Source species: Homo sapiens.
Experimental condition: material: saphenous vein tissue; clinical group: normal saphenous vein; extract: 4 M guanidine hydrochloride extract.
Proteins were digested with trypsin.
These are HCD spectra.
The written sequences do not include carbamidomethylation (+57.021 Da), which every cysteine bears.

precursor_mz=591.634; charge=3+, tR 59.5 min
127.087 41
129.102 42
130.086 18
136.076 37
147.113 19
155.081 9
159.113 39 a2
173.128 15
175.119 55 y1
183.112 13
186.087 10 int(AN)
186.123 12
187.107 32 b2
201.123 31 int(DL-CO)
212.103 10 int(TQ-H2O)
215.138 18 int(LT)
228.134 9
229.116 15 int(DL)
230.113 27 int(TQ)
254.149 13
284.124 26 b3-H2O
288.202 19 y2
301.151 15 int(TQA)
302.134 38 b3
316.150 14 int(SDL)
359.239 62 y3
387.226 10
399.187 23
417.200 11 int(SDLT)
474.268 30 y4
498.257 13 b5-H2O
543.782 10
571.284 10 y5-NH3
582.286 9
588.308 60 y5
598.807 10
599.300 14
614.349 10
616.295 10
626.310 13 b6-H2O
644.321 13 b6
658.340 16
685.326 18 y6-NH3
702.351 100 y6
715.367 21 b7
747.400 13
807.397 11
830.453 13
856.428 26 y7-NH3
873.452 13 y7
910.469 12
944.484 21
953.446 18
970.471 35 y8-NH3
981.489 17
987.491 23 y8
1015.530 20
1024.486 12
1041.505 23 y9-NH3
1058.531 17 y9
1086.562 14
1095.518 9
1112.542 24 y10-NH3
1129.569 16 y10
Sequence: VSDLTQAANK[Carbamyl]NNDALR, 0.95
Chemical formula: C71H121N25O28
Bond coverage: 12 of 15
Protein match: Desmin (DES, P17661)
Position in protein: 300-315
Taxon: Homo sapiens